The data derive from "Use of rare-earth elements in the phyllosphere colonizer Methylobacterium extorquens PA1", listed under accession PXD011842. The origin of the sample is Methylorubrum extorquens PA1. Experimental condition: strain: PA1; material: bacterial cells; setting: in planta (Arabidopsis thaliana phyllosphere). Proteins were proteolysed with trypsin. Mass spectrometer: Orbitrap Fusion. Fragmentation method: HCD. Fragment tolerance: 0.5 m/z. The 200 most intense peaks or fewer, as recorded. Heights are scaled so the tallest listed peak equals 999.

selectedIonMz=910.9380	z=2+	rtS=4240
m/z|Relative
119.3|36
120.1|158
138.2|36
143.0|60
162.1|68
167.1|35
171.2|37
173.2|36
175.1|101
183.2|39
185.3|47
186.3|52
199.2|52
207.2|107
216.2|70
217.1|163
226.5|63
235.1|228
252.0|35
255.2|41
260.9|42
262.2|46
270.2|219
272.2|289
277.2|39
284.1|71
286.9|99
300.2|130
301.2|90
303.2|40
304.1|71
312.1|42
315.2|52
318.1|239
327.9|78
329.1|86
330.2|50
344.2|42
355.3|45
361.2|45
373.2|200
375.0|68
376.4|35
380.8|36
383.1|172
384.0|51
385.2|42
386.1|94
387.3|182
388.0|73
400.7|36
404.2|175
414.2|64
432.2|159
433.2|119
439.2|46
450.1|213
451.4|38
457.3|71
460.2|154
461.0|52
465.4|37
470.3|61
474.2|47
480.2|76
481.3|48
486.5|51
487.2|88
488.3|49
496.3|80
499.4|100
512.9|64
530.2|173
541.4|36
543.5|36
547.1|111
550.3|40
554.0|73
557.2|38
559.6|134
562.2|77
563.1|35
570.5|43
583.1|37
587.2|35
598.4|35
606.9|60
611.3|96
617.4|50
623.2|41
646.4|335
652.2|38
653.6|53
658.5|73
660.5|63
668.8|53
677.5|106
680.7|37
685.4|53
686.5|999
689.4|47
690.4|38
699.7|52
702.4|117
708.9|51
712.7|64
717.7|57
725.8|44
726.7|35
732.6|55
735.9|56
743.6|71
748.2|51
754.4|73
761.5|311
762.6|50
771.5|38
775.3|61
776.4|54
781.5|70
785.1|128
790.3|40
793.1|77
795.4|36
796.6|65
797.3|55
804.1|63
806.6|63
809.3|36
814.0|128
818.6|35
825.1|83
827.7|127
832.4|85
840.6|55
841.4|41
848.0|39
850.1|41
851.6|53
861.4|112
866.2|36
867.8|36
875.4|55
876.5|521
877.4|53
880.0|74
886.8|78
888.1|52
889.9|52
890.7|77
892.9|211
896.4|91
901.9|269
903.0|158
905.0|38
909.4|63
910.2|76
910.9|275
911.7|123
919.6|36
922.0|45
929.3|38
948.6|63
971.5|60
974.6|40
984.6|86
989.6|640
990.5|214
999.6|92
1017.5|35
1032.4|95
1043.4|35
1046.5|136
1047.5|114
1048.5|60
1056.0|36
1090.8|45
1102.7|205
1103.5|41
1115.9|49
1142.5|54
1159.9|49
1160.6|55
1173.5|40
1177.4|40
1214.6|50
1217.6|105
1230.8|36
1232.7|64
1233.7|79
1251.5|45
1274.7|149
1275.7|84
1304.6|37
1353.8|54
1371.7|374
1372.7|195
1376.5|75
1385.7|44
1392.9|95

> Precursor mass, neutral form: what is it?
Subtract 1.00728 from the m/z and multiply the result by 2: 1819.861 Da.

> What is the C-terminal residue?
R (arginine).

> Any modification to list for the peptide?
No, there is none to report.

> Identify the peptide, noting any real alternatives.
FSTNPGDILDDSVSTPR
Estimated confidence: 99%
Runners-up: n/a

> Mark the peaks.
175.1: y1+, 207.2: a2+, 217.1: b2-H2O+, 235.1: b2+, 272.2: y2+, 318.1: b3-H2O+, 355.3: y3-H2O+, 373.2: y3+, 432.2: b4-H2O+, 450.1: b4+, 460.2: y4+, 530.2: b5-NH3+, 547.1: b5+, 646.4: y6+, 686.5: y13++, 702.4: b7-NH3+, 761.5: y7+, 762.6: y7+ isotope, 832.4: b8+, 876.5: y8+, 877.4: y8+ isotope, 901.9: p-H2O++, 971.5: y9-H2O+, 989.6: y9+, 990.5: y9+ isotope, 1102.7: y10+, 1103.5: y10+ isotope, 1217.6: y11+, 1274.7: y12+, 1275.7: y12+ isotope, 1371.7: y13+, 1372.7: y13+ isotope

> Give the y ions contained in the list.
y1, y2, y3, y4, y6, y7, y8, y9, y10, y11, y12 and y13.

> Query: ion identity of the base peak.
The ion observed at m/z 686.5 is y13++. It represents the last 13 residues (PGDILDDSVSTPR), charge 2+.

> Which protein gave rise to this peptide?
Catalase (BK022_14790, A0A1S1NZ97), residues 88 to 104 (other genes whose proteins hold it: 1).

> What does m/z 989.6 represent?
For m/z 989.6, the assignment is y9+: the last 9 residues (LDDSVSTPR), charge 1+.